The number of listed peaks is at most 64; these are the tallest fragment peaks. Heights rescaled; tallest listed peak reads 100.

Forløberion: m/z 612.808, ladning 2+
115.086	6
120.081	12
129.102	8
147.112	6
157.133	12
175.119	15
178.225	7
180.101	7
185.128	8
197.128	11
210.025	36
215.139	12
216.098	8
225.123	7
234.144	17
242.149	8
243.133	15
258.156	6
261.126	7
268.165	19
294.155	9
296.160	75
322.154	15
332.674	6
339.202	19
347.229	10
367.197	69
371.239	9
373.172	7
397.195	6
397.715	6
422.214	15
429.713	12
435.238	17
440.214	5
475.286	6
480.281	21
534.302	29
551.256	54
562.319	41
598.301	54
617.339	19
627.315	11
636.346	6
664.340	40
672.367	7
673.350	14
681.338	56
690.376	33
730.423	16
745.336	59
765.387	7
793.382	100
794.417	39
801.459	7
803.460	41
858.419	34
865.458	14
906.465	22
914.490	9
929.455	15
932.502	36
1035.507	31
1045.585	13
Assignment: [Gln->pyro-Glu]-QALALM[Oxidation]YLM[Oxidation]R
Certainty: 99%
Modifications: cyclisation to pyroglutamate on the N-terminus, oxidation on M6 and oxidation on M9 | Elemental formula: C54H89N13O15S2 | Calculated monoisotopic mass: 1223.6043 Da | Share of listed intensity explained: 45% | Precursor neutral mass: 1223.601 Da | Stretches of unproven order: Q1-L3
What each peak is: 296.160 b3; 367.197 b4; 745.336 y5; 681.338 y5-CH4SO; 598.301 y4; 794.417 y6-CH4SO; 858.419 y6; 534.302 y4-CH4SO; 480.281 b5; 339.202 a4; 268.165 a3; 435.238 y3; 322.154 y2; 175.119 y1; 929.455 y7; 865.458 y7-CH4SO; 429.713 y6 2+; 627.315 b6; 371.239 y3-CH4SO; 373.172 y5 2+; 397.715 y6-CH4SO 2+; 258.156 y2-CH4SO

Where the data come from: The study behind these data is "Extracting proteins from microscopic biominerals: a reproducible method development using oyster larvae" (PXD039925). The sample comes from Magallana hongkongensis. Recorded for this sample: material: larval shell; time: larva. The peptides come from proteins digested with trypsin. How were the spectra acquired? On Orbitrap Fusion Lumos, using HCD.